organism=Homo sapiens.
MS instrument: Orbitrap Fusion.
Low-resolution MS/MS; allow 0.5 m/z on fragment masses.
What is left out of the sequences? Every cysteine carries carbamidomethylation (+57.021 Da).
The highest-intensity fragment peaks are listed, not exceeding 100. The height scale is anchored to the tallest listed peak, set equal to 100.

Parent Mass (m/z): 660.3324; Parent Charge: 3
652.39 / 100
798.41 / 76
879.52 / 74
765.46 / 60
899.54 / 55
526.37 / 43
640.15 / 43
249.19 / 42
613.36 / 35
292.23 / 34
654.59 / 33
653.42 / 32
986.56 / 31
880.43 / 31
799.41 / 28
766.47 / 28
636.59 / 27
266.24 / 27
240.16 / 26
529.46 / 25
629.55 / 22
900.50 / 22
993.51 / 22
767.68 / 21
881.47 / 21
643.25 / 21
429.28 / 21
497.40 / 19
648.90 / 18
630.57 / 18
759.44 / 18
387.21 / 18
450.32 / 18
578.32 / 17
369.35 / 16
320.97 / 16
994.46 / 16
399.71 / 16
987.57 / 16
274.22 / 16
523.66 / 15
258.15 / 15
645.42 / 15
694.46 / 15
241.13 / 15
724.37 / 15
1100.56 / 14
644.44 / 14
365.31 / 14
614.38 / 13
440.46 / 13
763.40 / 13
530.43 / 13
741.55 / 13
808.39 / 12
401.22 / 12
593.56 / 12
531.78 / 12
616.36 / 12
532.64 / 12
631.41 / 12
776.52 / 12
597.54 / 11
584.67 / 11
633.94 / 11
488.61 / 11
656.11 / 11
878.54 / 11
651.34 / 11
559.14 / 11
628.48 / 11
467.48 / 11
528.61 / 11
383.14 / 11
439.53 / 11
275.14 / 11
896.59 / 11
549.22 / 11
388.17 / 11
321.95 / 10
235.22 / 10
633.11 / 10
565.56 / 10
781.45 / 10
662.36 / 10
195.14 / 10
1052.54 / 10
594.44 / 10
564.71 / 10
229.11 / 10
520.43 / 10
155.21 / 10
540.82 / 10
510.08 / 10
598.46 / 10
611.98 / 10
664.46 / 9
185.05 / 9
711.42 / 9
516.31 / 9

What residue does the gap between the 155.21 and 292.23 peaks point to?
The spacing of 137.02 matches histidine (H), whose residue mass is 137.06.

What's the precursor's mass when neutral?
1977.975 Da. Working: subtract the proton mass 1.00728 from the m/z, then multiply by 3.

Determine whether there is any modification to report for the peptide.
Yes, this peptide carries a heavy SILAC label on R2 and a heavy SILAC label on K18.

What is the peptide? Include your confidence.
VR(+10.01)PSSDLNNSTGQSPHHK(+8.01) 99%

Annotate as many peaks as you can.
155.21: y1; 249.19: b2-NH3; 266.24: b2; 274.22: y2-H2O; 292.23: y2; 429.28: y3; 440.46: b8++; 450.32: b4; 497.40: b9++; 526.37: y4; 540.82: b10++; 613.36: y5; 614.38: y5 13C; 652.39: b6; 653.42: b6 13C; 654.59: parent-H2O+++; 664.46: y12++; 724.37: y6-NH3; 741.55: y6; 765.46: b7 or y14++; 781.45: y7-NH3; 798.41: y7; 799.41: y7 13C; 879.52: b8; 880.43: b8 13C; 899.54: y8; 900.50: y8 13C; 986.56: y9; 987.57: y9 13C; 993.51: b9; 994.46: b9 13C; 1100.56: y10